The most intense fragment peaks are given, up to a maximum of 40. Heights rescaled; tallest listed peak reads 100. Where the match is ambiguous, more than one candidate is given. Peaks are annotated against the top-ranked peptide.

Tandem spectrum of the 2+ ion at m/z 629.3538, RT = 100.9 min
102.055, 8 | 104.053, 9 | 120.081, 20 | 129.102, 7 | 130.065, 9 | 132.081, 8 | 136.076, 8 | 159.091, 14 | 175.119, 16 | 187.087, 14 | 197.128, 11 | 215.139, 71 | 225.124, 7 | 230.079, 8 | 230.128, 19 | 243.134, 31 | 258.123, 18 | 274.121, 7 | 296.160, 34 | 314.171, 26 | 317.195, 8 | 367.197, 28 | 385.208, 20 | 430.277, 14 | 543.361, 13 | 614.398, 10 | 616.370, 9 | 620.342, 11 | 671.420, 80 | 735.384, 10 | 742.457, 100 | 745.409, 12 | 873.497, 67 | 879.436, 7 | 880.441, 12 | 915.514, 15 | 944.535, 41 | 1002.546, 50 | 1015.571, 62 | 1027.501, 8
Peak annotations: {"175.119": "y(1) +R", "317.195": "y(3) +AA", "430.277": "y(4) +L", "543.361": "y(5) +I", "614.398": "y(6) +A", "671.420": "y(7) +G", "742.457": "y(8) +A", "873.497": "y(9) +M", "944.535": "y(10) +A", "1015.571": "y(11) +A", "243.134": "b(2) +EI", "314.171": "b(3) +A", "385.208": "b(4) +A", "225.124": "b(2)-18", "296.160": "b(3)-18", "367.197": "b(4)-18", "102.055": "a(1)", "215.139": "a(2)", "620.342": "prec-18^2", "274.121": "internal-AAM", "104.053": "immonium M"}
What it could be:
- EIAAMAGAILAAR: firm
PTMs: none
Elemental formula: C54H96N16O16S
Monoisotopic mass: 1256.6911 Da
Precursor mass error: +1.6 ppm
Share of listed intensity explained: 72%
Cleavages seen: 10 of 12
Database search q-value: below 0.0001
Observed mass: 1256.693 Da
Residues the ladder does not order: E1-I2
Further peaks fit a co-eluting peptide: AWSGLEGLDLAK, 2+, precursor 630.33. Ions: b(2) 258.123, y(6) 616.370, y(7) 745.409, y(9) 915.514, y(10) 1002.546

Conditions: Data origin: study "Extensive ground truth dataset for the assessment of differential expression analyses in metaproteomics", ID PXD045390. Proteins were subjected to digestion with trypsin. Instrument: Orbitrap Exploris 480; fragmentation: HCD.